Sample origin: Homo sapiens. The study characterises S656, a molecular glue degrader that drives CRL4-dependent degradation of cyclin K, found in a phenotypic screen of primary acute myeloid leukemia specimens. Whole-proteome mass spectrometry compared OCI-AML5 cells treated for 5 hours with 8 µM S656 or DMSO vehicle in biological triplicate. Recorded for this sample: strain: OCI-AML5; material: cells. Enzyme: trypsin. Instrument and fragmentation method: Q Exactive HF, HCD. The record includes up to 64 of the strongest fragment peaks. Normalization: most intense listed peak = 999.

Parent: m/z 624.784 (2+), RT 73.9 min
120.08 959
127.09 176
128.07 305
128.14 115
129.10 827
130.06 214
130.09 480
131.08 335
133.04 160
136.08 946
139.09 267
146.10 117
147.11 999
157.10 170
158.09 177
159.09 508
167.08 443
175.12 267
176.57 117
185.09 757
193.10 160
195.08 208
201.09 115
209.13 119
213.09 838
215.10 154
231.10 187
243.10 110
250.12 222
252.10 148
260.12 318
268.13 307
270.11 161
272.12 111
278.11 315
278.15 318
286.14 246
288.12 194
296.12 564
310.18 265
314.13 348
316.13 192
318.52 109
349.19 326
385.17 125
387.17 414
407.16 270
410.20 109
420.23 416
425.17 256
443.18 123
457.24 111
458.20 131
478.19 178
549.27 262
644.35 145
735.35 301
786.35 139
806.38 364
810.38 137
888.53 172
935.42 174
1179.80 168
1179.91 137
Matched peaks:
m/z 147.11: y1
m/z 278.15: y2
m/z 349.19: y3
m/z 420.23: y4
m/z 549.27: y5
m/z 735.35: y6
m/z 806.38: y7
m/z 935.42: y8
m/z 213.09: b2
m/z 314.13: b3
m/z 443.18: b4
m/z 129.10: y1-H2O
m/z 130.09: y1-NH3
m/z 195.08: b2-H2O
m/z 296.12: b3-H2O
m/z 425.17: b4-H2O
m/z 128.07: a1
m/z 185.09: a2
m/z 286.14: a3
m/z 201.09: EA internal
m/z 231.10: TE internal
m/z 270.11: GTE-H2O internal
m/z 272.12: EAA internal
m/z 288.12: GTE internal
m/z 316.13: WE internal
m/z 387.17: EAW internal
m/z 458.20: AWEA internal
m/z 159.09: immonium W
Peptide call: (+26)-EGTEAWEAAMK
Match probability: 85%
Alternatives: none
Explained intensity: 55%
Backbone bonds with an ion: 9 of 10
Protein match: Cytoplasmic dynein 1 heavy chain 1 (DYNC1H1, Q14204)
Protein positions: 541-551
Protein's organism: Homo sapiens
Residues whose order the peaks leave open: E1-G2